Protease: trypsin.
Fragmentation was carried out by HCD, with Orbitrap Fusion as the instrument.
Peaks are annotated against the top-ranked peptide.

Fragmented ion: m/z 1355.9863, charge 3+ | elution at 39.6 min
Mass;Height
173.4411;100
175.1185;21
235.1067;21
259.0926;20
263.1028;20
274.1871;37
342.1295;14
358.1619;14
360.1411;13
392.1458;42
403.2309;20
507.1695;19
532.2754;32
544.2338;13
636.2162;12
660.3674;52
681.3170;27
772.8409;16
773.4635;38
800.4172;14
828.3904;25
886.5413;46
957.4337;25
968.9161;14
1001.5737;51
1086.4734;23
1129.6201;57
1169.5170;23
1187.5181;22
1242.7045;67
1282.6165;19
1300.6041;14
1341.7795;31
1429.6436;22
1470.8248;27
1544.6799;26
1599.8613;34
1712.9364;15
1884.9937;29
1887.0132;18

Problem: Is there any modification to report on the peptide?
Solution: The answer is no.

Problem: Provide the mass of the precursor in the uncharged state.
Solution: A neutral mass of 4064.937 Da follows from (m/z − 1.00728) × 3.

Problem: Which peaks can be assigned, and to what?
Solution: 175.1185 (y_1), 274.1871 (y_2), 403.2309 (y_3), 532.2754 (y_4), 660.3674 (y_5), 773.4635 (y_6), 886.5413 (y_7), 1001.5737 (y_8), 1129.6201 (y_9), 1242.7045 (y_10), 1341.7795 (y_11), 1470.8248 (y_12), 1599.8613 (y_13), 1712.9364 (y_14), 1884.9937 (y_16), 259.0926 (b_2), 360.1411 (b_3), 681.3170 (b_6), 828.3904 (b_7), 957.4337 (b_8), 1086.4734 (b_9), 1187.5181 (b_10), 1300.6041 (b_11), 1429.6436 (b_12), 1544.6799 (b_13), 772.8409 (b_13^2+), 342.1295 (b_3-H2O), 1169.5170 (b_10-H2O), 235.1067 (internal-DF-CO), 263.1028 (internal-DF), 358.1619 (internal-LED), 392.1458 (internal-EDF), 507.1695 (internal-DFED)

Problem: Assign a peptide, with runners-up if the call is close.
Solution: EETLAHFEETLEDFEDFVGDIEEVLQDIIKEEVR
Match confidence: almost certain

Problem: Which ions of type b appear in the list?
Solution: b2, b3, b6, b7, b8, b9, b10, b11, b12 and b13.

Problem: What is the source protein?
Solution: Polyribonucleotide nucleotidyltransferase (pnp, Q18BI4), residues 275 to 308.